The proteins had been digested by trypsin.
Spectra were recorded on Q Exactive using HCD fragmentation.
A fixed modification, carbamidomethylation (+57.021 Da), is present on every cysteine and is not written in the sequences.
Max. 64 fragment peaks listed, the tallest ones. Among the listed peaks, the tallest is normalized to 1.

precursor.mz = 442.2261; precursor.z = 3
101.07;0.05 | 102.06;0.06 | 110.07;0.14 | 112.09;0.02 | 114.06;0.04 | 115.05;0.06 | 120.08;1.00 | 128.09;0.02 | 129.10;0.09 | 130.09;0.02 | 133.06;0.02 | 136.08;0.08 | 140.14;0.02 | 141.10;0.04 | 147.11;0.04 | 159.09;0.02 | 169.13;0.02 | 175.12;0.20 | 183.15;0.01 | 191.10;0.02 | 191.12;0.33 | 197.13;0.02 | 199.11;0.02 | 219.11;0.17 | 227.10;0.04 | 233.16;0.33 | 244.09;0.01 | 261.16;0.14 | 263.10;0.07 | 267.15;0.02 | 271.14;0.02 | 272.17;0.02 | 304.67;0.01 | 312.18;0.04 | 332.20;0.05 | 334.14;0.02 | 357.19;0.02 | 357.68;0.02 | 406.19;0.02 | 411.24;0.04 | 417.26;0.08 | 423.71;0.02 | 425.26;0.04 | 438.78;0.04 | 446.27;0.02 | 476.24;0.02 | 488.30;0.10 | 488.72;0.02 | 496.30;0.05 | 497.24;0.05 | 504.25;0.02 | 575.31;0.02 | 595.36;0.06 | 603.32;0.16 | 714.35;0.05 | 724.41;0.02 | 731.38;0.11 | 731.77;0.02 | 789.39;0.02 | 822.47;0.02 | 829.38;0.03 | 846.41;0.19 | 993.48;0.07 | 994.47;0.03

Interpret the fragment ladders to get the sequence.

Precursor: m/z 442.2261; charge: 3+; neutral mass: 1323.656 Da.

With water plus a proton (19.018) as the starting point, the y ladder from the C-terminus reads:
y1 175.12: +156.10 = R
y? 417.26: +242.14 = a gap, perhaps E + L/I, or K + N
y? 488.30: +71.04 = A
y? 603.32: +115.02 = D
y? 731.38: +128.06 = Q
y? 846.41: +115.03 = D
y? 993.48: +147.07 = F
Delta mass, final y ion to intact peptide (MH+): 331.18 = a gap that this step does not resolve

b series, N-terminal residue first, counted from a proton (1.007):
b2 261.16: +260.15 = a gap, perhaps F + L/I
b3 332.20: +71.04 = A

These steps get as far as [260.15 Da]AFDQDA[242.14 Da]R, leaving the gaps open.

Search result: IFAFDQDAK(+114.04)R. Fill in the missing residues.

260.15 = IF (calculated 260.152)
242.14 = K(+114.04) (calculated 242.138)
Its calculated mass is 1323.657 Da, and the precursor gives 1323.656.

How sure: confident
Interpreted peaks: {"Imm-F": 120.08, "a2": 233.16, "internal-FA-CO": 191.12, "y1": 175.12, "y6": 846.41, "internal-FA": 219.11, "y4": 603.32, "b2": 261.16, "y5": 731.38, "y3": 488.30, "y2": 417.26, "y7": 993.48, "internal-FD": 263.10, "Imm-Q": 101.07, "b3": 332.20, "y7++": 497.24, "y5-NH3": 714.35, "y6-NH3": 829.38, "Imm-R-NH3": 112.09, "internal-AFD": 334.14, "y6++": 423.71, "y5-H2O++": 357.19, "y7-NH3++": 488.72, "y5-NH3++": 357.68, "internal-DQ": 244.09}